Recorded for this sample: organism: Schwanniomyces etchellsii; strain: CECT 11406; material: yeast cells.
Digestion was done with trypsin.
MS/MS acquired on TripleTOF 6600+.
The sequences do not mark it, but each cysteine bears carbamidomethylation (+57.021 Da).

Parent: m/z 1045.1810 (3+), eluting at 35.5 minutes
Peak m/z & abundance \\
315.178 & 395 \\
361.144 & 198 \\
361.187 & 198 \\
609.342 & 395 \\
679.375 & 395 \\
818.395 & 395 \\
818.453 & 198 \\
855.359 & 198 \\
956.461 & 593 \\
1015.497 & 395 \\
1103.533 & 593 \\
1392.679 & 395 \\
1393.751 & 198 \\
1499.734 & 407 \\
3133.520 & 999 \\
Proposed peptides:
* WKQQQITESIEQLETSTFHIDEWTR (prob. 0.60)
Measured neutral mass: 3132.521 Da
Annotated peaks: 3133.520 precursor | 956.461 y7 | 1103.533 y8 | 1499.734 b12 | 315.178 b2 | 1392.679 y11